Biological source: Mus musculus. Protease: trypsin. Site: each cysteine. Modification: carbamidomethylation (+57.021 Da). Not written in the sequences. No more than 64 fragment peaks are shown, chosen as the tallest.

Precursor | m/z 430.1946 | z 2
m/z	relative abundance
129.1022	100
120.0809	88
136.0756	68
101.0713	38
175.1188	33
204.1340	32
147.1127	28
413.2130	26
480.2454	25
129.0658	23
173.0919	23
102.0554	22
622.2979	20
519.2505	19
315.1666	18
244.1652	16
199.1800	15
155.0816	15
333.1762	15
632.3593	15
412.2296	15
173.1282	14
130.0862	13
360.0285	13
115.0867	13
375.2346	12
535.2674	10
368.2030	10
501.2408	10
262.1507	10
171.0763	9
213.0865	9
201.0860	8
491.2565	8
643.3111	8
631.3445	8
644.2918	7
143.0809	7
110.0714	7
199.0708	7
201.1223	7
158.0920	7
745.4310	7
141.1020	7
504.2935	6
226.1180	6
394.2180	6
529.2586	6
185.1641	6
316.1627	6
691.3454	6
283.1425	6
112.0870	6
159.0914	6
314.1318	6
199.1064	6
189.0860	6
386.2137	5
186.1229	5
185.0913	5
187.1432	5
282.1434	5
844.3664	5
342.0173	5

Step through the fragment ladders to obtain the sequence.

The neutral mass is 858.375 Da for the 2+ precursor at m/z 430.1946.

y ions in order from the C-terminus, measured from water plus a proton (19.018):
y1 147.1127: +128.0949 = K
y2 204.1340: +57.0213 = G
y3 333.1762: +129.0422 = E
y4 480.2454: +147.0692 = F
y5 643.3111: +163.0657 = Y
Whole peptide (MH+) minus the last y ion: 216.07 = a gap, perhaps D + T, or E + S

Result: [gap 216.07]YFEGK, incomplete where a mass is shown.

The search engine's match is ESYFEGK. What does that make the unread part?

Gap 216.07 -> ES (216.075)
Its calculated mass is 858.376 Da, and the precursor gives 858.375.

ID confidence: firm, 99%
Peak annotations:
102.0554 a1
120.0809 Imm-F
129.1022 y1-H2O
130.0862 y1-NH3
136.0756 Imm-Y
147.1127 y1
186.1229 y2-H2O
189.0860 a2
199.0708 b2-H2O
204.1340 y2
315.1666 y3-H2O
333.1762 y3
480.2454 y4
643.3111 y5